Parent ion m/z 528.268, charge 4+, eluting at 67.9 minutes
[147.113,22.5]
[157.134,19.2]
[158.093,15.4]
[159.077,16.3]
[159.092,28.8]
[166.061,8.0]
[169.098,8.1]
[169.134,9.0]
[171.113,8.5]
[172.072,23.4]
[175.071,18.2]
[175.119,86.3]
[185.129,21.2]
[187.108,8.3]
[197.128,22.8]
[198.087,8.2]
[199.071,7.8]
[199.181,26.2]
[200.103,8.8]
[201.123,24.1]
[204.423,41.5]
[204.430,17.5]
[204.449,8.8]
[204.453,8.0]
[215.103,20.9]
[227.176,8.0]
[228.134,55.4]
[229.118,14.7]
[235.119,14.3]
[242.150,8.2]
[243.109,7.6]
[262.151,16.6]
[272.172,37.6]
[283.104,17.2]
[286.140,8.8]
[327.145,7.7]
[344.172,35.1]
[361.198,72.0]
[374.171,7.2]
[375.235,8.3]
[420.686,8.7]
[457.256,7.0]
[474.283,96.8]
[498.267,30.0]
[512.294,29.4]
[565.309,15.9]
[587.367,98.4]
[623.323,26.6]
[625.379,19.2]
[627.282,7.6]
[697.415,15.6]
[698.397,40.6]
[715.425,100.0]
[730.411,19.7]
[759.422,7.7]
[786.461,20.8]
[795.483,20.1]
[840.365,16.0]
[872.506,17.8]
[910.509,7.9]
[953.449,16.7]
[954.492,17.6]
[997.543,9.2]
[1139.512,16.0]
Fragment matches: 175.119 [y1 +R], 361.198 [y2 +W], 474.283 [y3 +L], 587.367 [y4 +I], 715.425 [y5 +Q], 786.461 [y6 +A], 565.309 [b5], 840.365 [b7 +C[+57.0215]D], 420.686 [b7^2+], 953.449 [b8 +I], 1139.512 [b10 +EG], 627.282 [b11^2+ +N], 158.093 [y1-NH3], 344.172 [y2-NH3], 457.256 [y3-NH3], 698.397 [y5-NH3], 169.098 [b2-NH3], 172.072 [internal GN], 199.181 [internal IL-CO], 200.103 [internal AQ], 201.123 [internal DI-CO], 227.176 [internal IL], 229.118 [internal DI], 242.150 [internal QI], 243.109 [internal GNA], 159.092 [immonium W]
First choice: KGEIHC[+57.0215]DIEGNAAQILWR
Probability: 99%
PTMs: carbamidomethylation on C6
Formula: C91H144N28O28S
Share of listed intensity explained: 55%
Cleavages seen: 11 of 17
Measured neutral mass: 2109.043 Da

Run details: Proteolysis: trypsin. The experiment used Q Exactive as its mass spectrometer.